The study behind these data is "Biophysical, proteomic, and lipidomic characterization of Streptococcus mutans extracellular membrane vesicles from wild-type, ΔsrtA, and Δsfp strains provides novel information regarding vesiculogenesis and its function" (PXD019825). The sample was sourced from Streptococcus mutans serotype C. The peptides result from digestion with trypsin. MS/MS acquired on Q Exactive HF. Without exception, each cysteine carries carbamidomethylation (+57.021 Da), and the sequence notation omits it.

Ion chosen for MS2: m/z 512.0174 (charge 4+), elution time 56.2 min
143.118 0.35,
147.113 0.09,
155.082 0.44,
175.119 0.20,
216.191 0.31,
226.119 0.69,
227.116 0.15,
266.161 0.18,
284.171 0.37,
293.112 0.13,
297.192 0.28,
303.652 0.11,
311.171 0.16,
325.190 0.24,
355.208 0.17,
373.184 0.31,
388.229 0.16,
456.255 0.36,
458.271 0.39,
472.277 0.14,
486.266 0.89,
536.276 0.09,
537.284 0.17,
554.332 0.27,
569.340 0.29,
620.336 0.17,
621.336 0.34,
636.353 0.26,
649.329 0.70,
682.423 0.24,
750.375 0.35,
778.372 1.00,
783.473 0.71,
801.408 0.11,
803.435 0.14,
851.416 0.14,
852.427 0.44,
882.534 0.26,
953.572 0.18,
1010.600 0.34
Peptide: SREIYECPGAVTLLTAHK, 99%
Modifications: only the fixed ones
Molecular formula: C89H145N25O28S
Calculated monoisotopic mass: 2044.0412 Da
Explained intensity: 72%
Protein: Argininosuccinate synthase (argG, Q8CWZ0)
Position in protein: 266-283
Protein's organism: Streptococcus mutans
Precursor neutral mass: 2044.040 Da
Residues whose order the peaks leave open: S1-E3
Fragment ions:
147.113	y1
155.082	internal-PG
226.119	internal-PGA
227.116	b2-17
266.161	y2-18
284.171	y2
293.112	internal-YE
355.208	y3
373.184	b3
456.255	y4
458.271	a4
486.266	b4
554.332	y11^2
569.340	y5
621.336	a5
649.329	b5
682.423	y6
750.375	a6
778.372	b6
783.473	y7
882.534	y8
953.572	y9
1010.600	y10